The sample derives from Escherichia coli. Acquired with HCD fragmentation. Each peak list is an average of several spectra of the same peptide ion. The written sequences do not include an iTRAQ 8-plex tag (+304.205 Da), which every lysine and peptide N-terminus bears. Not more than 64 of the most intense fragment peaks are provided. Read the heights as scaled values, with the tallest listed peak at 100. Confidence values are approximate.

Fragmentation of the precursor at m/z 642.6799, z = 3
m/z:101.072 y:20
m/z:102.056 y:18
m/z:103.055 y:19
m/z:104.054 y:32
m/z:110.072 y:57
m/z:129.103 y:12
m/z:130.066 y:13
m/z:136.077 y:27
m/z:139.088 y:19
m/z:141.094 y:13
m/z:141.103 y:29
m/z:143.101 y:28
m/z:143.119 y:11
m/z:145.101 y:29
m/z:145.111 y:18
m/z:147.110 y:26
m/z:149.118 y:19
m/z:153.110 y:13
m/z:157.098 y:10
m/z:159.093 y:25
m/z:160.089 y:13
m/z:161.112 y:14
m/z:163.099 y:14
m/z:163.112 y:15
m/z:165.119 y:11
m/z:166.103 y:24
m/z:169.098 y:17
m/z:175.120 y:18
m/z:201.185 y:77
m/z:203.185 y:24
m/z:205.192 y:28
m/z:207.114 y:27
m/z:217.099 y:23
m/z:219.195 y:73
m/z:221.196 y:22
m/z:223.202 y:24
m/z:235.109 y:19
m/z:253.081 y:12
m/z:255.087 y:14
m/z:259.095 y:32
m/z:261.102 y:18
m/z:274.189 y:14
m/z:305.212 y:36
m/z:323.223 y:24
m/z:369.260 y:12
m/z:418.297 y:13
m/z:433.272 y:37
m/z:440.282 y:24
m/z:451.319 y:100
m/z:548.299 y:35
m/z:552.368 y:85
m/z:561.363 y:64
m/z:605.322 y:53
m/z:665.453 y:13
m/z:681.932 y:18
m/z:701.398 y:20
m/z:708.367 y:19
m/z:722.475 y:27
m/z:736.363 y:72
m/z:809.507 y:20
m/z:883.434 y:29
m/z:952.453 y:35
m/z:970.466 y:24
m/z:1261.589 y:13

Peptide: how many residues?
A total of 12 residues.

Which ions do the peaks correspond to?
451.319 is y1 +K; 552.368 is y2 +T; 665.453 is y3 +L; 722.475 is y4 +G; 809.507 is y5 +S; 433.272 is b1 +Q; 548.299 is b2 +N[Deamidated]; 605.322 is b3 +G; 736.363 is b4 +M; 883.434 is b5 +F; 970.466 is b6 +S; 1261.589 is b9 +FSG; 952.453 is b6-H2O; 708.367 is a4; 101.072 is Q immonium; 104.054 is M immonium; 305.212 is tag ion

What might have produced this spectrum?
QN[Deamidated]GMFSFSGLTK
Posterior probability: 99%
Also possible: none found